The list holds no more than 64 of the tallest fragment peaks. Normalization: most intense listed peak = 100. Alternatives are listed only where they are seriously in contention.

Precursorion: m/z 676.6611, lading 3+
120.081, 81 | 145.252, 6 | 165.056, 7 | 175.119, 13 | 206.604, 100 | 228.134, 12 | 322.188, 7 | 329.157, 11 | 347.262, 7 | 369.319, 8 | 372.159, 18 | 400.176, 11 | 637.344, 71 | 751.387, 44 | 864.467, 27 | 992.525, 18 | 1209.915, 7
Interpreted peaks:
120.081,F immonium
637.344,y(5)
751.387,y(6)
864.467,y(7)
992.525,y(9)
372.159,b(3)-H2O
175.119,y(1)
228.134,int IN
322.188,y(2)
Possible peptides:
1. ELM(ox)EQGQGFGAINPAFFR | strong, 90%
Molecular formula: C91H134N24O27S | Bond coverage: 6 of 17 | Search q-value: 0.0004 | Protein match: Dipeptide-binding protein (PF1408, Q8U121) | Species: Pyrococcus furiosus | Neutral mass: 2026.961 Da

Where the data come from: Material from Pyrococcus furiosus was analysed. His-tag pulldown on MagneHis beads from lysed cells, acetone precipitation, SDS-PAGE with 23 gel slices, in-gel trypsin digestion, C18 nanoLC, Q Exactive HF DDA Top30; Mascot-merged results per lane. Conditions of this sample: strain: HisOnly; material: His-tag affinity eluate from cell lysate; genotype: plasmid expressing 6xHis-tag only; treatment: pulldown bait: His-tag only (control); time: 12 hours growth; medium: half-strength SME with yeast extract, peptone, pyruvate; setting: 95 °C, anaerobic. For digestion, trypsin was used. Instrument for these spectra: Q Exactive HF.